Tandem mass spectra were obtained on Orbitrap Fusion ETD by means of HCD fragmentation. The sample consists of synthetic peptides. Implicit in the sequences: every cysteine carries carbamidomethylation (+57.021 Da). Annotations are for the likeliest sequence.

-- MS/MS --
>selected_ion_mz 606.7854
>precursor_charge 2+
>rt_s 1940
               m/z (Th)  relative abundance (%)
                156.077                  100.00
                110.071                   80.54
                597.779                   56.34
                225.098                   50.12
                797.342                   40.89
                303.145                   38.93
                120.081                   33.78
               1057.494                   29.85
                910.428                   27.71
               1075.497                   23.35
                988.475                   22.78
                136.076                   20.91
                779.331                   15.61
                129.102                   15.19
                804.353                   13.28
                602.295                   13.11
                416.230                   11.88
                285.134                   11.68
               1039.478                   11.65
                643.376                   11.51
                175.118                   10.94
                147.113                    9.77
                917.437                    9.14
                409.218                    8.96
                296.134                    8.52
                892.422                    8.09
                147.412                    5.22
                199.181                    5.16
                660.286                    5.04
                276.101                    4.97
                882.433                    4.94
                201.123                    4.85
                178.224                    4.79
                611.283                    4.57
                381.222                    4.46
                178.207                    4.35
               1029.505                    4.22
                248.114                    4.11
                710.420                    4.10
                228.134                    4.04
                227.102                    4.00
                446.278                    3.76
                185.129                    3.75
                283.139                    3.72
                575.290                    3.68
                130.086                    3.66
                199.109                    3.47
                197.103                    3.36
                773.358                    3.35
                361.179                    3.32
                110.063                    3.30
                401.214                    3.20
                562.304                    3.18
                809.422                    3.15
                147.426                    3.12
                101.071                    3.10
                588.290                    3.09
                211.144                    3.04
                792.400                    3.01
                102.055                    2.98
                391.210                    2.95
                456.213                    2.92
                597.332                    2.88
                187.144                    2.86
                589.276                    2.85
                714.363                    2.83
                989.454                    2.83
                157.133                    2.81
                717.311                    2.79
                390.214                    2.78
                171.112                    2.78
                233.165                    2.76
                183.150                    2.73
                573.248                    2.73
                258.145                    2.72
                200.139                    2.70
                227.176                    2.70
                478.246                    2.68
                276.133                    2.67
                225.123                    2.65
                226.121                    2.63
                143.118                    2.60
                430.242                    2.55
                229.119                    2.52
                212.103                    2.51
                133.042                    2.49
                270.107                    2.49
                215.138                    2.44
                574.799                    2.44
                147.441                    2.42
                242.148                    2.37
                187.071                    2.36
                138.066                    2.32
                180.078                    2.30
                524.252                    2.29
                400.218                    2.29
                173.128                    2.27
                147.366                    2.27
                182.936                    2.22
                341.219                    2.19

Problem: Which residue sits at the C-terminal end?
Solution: Histidine, i.e. H.

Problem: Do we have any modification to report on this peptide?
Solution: No, there is none to report.

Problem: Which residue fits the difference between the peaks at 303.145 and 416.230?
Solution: The spacing comes out at 113.085. That corresponds to leucine or isoleucine (L/I), residue mass 113.084.

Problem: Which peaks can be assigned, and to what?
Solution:
156.08	y1 +H
303.15	y2 +F
416.23	y3 +I
602.30	y5 +AD
804.35	y7 +SD
917.44	y8 +L
988.48	y9 +A
1075.50	y10 +S
225.10	b2 +HS
296.13	b3 +A
409.22	b4 +L
611.28	b6 +SD
797.34	b8 +AD
910.43	b9 +I
1057.49	b10 +F
138.07	y1-H2O
285.13	y2-H2O
391.21	b4-H2O
478.25	b5-H2O
779.33	b8-H2O
892.42	b9-H2O
1039.48	b10-H2O
197.10	a2
381.22	a4
882.43	a9
1029.51	a10
597.78	prec-H2O(2+)
157.13	internal-AL-CO
173.13	internal-LS-CO
185.13	internal-AL
187.07	internal-DA
201.12	internal-LS
229.12	internal-DI
110.07	H immonium
120.08	F immonium

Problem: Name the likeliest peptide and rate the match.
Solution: HSALSDADIFH - almost certain, 99%

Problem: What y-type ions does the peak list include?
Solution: y1, y2, y3, y5, y7, y8, y9 and y10.

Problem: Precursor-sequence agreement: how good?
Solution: The calculated value is m/z 606.7858, and the resulting error is -0.7 ppm.

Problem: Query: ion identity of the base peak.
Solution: The signal at m/z 156.077 corresponds to y1, namely the last residue (H), charge 1+.

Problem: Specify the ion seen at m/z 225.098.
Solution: It is b2 at m/z 225.098: the first 2 residues (HS), charge 1+.